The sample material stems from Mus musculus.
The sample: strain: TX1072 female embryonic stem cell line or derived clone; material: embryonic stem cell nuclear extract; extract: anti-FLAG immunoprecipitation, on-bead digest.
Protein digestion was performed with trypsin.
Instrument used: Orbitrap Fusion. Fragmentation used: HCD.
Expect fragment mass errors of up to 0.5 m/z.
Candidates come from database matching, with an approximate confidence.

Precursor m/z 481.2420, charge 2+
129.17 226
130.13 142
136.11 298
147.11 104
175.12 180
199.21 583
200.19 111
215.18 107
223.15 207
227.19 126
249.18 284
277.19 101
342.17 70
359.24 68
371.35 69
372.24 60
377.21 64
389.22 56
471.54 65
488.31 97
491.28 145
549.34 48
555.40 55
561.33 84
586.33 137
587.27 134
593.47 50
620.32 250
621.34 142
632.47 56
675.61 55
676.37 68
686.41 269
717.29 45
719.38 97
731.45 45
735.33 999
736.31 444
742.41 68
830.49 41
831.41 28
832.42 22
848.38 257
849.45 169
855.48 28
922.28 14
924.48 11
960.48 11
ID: LLDENMAR - 99%
Modified residues: none | Formula: C39H68N12O14S | Intensity explained: 50% | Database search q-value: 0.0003 | From protein: Microtubule-actin cross-linking factor 1, isoforms 1/2/3/4 (Macf1, Q9QXZ0) | Neutral mass: 960.469 Da | Order taken from the database: M6-A7
Annotated peaks: 175.12 (y1 +R); 377.21 (y3 +MA); 491.28 (y4 +N); 620.32 (y5 +E); 735.33 (y6 +D); 848.38 (y7 +L); 227.19 (b2 +LL); 342.17 (b3 +D); 717.29 (y6-18); 830.49 (y7-18); 199.21 (a2); 736.31 (y6 M+1); 849.45 (y7 M+1)